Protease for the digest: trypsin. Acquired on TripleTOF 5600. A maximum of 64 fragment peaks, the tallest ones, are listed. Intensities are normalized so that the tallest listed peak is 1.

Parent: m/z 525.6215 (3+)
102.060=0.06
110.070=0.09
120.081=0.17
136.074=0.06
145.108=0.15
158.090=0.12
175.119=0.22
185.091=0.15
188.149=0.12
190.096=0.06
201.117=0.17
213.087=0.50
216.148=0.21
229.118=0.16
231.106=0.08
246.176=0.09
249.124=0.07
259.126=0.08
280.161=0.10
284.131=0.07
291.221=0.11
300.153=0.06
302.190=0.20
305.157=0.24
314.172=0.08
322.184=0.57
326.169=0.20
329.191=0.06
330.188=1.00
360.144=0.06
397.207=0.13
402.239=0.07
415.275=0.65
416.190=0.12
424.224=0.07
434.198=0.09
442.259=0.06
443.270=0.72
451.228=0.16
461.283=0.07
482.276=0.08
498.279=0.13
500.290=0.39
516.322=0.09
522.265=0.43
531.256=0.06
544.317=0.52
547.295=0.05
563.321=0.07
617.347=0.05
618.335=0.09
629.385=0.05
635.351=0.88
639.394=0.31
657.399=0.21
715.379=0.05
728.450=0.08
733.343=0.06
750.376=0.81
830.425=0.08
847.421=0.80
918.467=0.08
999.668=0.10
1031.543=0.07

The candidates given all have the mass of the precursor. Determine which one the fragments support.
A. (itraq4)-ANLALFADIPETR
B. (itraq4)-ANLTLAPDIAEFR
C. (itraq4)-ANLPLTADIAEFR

Select B ((itraq4)-ANLTLAPDIAEFR). The b and y ions that match come to 4 for A, 16 for B and 9 for C.

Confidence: very high, 99%
Marked peaks:
immonium F: 120.081
intact tag: 145.108
y1-NH3: 158.090
y1: 175.119
internal-PD-CO: 185.091
a1: 188.149
internal-PD: 213.087
b1: 216.148
internal-DI: 229.118
internal-DIA: 300.153
a2: 302.190
y2-NH3: 305.157
internal-IAE: 314.172
y2: 322.184
internal-PDI: 326.169
b2: 330.188
internal-LAPD: 397.207
a3: 415.275
y7++: 424.224
y3-NH3: 434.198
b3: 443.270
y3: 451.228
a4: 516.322
y4: 522.265
b4: 544.317
y5-H2O: 617.347
y5-NH3: 618.335
y5: 635.351
b5-H2O: 639.394
b5: 657.399
b6: 728.450
y6-NH3: 733.343
y6: 750.376
y7: 847.421
y8: 918.467
y9: 1031.543